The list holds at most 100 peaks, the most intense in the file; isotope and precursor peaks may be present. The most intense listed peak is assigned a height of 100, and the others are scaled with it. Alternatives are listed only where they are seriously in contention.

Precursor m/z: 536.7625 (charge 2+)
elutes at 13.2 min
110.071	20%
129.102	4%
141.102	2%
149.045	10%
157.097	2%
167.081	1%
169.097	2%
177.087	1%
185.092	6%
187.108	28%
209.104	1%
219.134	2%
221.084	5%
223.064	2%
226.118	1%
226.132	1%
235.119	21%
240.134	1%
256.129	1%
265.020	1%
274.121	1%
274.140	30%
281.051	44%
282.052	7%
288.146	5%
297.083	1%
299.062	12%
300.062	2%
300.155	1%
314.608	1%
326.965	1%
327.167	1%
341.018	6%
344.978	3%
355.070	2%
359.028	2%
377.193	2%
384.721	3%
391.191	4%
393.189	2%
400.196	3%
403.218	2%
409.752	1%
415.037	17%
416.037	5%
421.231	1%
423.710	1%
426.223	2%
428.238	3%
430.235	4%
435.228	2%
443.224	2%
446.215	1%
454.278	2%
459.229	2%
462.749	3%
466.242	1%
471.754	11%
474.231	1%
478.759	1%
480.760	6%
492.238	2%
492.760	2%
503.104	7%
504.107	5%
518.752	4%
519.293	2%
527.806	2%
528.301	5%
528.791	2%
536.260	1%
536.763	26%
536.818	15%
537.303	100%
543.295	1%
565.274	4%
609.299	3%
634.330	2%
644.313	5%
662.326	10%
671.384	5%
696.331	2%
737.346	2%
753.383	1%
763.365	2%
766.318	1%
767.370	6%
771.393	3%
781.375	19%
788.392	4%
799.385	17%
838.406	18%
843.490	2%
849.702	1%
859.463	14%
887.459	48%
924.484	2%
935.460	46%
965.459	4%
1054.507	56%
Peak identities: 110.07 (immonium H); 177.09 (y2); 235.12 (b2); 240.13 (internal-PAA); 256.13 (y3-H2O); 274.14 (y3); 288.15 (b3-H2O); 327.17 (internal-PAAS); 377.19 (b4); 391.19 (b8-H2O^2+); 393.19 (y4-H2O); 400.20 (b8^2+); 446.22 (b5-H2O); 459.23 (y10-H2O^2+); 492.24 (b10^2+); 536.76 (p^2+); 609.30 (y6); 634.33 (a7); 644.31 (b7-H2O); 662.33 (b7); 696.33 (y7); 767.37 (y8); 771.39 (a8); 781.38 (b8-H2O); 799.39 (b8); 838.41 (y9); 935.46 (y10); 965.46 (b10-H2O)
Top candidate: HPAASPTHPSA
Probability: 0.99
Mods: none | Chemical formula: C46H69N15O15 | Precursor mass error: +0.6 ppm | Matched intensity: 34% | Bond coverage: 9 of 10 | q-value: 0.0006 | Source protein: Kinesin-1 heavy chain (KIF5B, P33176) | Residues: 929-939 | Organism: Homo sapiens | Precursor neutral mass: 1071.510 Da | Order not fixed by the main ion series: P6-T7

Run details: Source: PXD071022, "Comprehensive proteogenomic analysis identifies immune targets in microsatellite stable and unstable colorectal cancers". The sample originates from Homo sapiens. Conditions of this sample: material: primary tumor tissue (colon); clinical group: colorectal adenocarcinoma; extract: HLA class I peptides (W6/32 immunoprecipitation). Measurement was carried out with no protease digestion. Mass spectrometer used: Orbitrap Ascend.